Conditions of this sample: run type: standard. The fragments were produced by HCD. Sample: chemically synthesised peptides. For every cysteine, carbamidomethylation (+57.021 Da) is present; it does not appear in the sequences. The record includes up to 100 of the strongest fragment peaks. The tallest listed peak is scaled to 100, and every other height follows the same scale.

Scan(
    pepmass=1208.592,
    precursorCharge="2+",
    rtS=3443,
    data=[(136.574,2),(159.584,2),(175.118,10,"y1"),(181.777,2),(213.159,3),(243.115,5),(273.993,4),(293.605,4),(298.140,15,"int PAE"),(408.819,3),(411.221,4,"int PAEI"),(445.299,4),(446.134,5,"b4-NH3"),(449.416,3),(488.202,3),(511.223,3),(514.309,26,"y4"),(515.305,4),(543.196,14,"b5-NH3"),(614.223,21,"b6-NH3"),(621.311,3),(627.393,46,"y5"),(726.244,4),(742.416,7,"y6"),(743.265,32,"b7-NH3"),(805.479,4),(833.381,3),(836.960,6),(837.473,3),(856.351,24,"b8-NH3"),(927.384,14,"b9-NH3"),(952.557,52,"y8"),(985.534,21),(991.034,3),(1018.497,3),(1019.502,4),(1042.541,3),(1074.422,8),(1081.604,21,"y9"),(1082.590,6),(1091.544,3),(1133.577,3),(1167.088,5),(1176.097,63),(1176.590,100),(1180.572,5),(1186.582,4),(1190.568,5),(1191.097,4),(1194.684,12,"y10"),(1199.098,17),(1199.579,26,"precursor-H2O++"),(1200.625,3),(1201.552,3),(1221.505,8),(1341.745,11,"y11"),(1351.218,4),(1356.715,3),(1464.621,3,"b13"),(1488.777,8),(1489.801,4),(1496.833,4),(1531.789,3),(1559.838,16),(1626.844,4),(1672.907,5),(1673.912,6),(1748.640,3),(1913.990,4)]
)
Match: CTSNPAEIAMFLEPLDLPNKR, probability 0.90
Molecular formula: C105H170N28O33S2; Calculated monoisotopic mass: 2415.1927 Da; Intensity explained: 46%; Backbone bonds with an ion: 8 of 20; Precursor neutral mass: 2415.169 Da; Order not shown by the fragments: C1-M10, P14-L15, P18-K20